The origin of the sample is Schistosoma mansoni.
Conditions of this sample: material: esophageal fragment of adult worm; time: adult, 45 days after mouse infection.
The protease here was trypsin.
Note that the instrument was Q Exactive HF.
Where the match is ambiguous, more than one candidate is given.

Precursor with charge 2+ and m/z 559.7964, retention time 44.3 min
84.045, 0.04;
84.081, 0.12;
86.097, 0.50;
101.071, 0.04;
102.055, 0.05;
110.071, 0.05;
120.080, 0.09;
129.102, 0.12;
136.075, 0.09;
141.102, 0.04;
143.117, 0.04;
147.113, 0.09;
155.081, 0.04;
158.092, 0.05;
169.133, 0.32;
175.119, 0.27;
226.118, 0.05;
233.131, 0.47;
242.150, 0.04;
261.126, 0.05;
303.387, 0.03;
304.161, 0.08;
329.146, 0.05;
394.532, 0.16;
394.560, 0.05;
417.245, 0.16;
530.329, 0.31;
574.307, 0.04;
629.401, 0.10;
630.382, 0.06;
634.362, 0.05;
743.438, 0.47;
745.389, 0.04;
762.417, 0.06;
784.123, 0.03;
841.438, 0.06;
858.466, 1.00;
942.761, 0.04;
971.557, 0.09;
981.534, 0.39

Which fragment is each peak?
y1 (175.119), y2 (304.161), y3 (417.245), y4 (530.329), y5 (629.401), y6 (743.438), y7 (858.466), y8 (971.557), b2 (261.126), y1-NH3 (158.092), y7-NH3 (841.438), a2 (233.131), int DNV (329.146), E-H2O immonium (84.045), L/I immonium (86.097), E immonium (102.055)

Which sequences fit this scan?
M[+15.9949]IDNVLIER
Posterior probability: 99%

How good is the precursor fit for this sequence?
The calculated m/z equals 559.7973; accordingly, the error equals -1.7 ppm.

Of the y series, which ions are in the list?
y1, y2, y3, y4, y5, y6, y7 and y8.

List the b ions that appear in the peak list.
b2.